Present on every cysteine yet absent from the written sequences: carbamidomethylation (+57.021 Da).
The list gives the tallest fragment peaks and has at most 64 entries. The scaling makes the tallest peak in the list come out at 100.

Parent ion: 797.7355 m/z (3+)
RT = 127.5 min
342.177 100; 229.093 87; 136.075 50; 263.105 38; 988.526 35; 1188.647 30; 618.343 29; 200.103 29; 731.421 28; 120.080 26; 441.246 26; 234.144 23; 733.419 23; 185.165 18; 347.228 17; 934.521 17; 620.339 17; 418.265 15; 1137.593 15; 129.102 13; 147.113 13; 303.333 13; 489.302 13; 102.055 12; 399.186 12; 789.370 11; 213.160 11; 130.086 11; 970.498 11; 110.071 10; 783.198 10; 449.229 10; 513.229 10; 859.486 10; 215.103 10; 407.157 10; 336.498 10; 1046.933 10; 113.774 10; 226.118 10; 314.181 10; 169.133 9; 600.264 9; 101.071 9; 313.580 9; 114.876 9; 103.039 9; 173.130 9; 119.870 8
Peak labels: 342.18 [b3], 229.09 [b2], 136.08 [immonium Y], 988.53 [y9], 1188.65 [y11], 618.34 [y6], 731.42 [y7], 441.25 [b4], 234.14 [y2], 185.17 [IV-CO internal], 347.23 [y3], 418.27 [y4], 129.10 [y1-H2O], 147.11 [y1], 489.30 [y5], 102.06 [immonium E], 399.19 [PSVD internal], 213.16 [IV internal], 130.09 [y1-NH3], 513.23 [PSVDN internal], 859.49 [y8], 215.10 [VD internal], 314.18 [a3], 600.26 [PSVDNS internal], 101.07 [immonium Q]
Proposed peptides:
  NNIVPSVDNSYSLEQIEAALSK (99%)
PTMs: none
Formula: C103H167N27O38
Calculated monoisotopic mass: 2390.1965 Da
Intensity explained: 64%
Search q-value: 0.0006

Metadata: Protease: trypsin. The method of fragmentation was HCD.